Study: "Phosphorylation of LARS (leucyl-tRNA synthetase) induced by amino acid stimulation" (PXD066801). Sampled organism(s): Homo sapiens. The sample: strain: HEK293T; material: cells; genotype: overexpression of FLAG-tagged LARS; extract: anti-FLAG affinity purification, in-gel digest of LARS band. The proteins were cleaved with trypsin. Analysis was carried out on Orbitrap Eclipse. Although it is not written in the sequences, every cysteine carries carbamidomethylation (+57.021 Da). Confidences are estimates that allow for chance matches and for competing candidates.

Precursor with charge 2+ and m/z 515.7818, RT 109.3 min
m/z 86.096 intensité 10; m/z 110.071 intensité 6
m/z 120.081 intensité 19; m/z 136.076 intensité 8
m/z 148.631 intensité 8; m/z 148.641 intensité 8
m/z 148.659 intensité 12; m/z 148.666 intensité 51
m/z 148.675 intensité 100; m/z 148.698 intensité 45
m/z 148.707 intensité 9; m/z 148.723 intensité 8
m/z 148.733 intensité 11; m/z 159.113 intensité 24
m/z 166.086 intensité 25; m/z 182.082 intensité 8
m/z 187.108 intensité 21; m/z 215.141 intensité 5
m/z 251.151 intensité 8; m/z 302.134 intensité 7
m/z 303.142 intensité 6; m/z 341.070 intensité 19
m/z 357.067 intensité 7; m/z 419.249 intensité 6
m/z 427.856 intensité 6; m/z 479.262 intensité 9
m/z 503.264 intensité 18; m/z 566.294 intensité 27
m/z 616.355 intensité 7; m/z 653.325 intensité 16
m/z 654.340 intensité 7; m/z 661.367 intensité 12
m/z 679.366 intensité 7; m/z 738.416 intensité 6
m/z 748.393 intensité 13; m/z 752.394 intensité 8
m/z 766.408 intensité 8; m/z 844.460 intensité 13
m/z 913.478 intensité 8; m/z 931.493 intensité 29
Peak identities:
mz,ion
86.096,imm(L/I)
110.071,imm(H)
120.081,imm(F)
159.113,a2
166.086,y1
187.108,b2
302.134,b3
479.262,internal DILH
503.264,y4
616.355,y5
752.394,b7
844.460,y7
913.478,y8-H2O
931.493,y8
Putative IDs:
* VSDILHSIF - 0.75
* VSDILHSLF - 0.25
Leucine and isoleucine cannot be told apart here.
Measured neutral mass: 1029.549 Da